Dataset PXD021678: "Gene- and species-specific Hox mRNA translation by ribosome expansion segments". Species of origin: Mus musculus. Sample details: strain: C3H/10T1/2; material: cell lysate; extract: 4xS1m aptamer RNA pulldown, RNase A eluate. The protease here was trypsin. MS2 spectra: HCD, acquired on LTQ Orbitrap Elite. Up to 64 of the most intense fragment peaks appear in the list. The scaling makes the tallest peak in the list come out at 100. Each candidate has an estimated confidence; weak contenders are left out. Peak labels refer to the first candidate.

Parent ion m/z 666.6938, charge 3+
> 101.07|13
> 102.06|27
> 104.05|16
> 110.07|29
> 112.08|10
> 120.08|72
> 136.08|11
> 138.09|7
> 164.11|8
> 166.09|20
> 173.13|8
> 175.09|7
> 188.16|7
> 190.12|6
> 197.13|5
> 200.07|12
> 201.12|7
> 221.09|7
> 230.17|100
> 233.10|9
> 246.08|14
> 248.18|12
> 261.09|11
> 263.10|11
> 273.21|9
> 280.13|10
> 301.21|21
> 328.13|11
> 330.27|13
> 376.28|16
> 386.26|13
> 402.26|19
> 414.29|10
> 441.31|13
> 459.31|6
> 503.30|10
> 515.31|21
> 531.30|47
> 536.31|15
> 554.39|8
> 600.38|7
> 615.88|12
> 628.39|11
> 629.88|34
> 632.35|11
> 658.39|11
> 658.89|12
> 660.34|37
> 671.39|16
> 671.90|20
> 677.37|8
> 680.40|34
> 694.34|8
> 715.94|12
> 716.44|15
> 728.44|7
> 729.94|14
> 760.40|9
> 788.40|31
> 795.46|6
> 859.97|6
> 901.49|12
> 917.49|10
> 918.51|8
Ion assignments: Imm-Q = 101.07, Imm-E = 102.06, Imm-M = 104.05, Imm-F = 120.08, y1 = 166.09, internal TV-28 = 173.13, internal TV = 201.12, cleaved tag = 230.17, internal ME-28 = 233.10, internal ME = 261.09, y2-17 = 263.10, a1 = 273.21, y2 = 280.13, b1 = 301.21, b2 = 402.26, internal K[+229.1629]T-18 = 441.31, internal K[+229.1629]T = 459.31, a3 = 503.30, b3 = 531.30, b7(2+) = 629.88, a4 = 632.35, b4 = 660.34, b8-18(2+) = 671.39, b8-17(2+) = 671.90, b8(2+) = 680.40, b9(2+) = 729.94, a5 = 760.40, b5 = 788.40, b10(2+) = 795.46, b11(2+) = 859.97, b6 = 901.49
Call: [+229.1629]-ATEEQLK[+229.1629]TVMENF
Assignment confidence: 0.99
Other contenders: -
Error: +2.5 ppm | Explained intensity: 65% | Bonds covered: 12 of 12 | Protein's organism: Bos taurus | Measured neutral mass: 1997.060 Da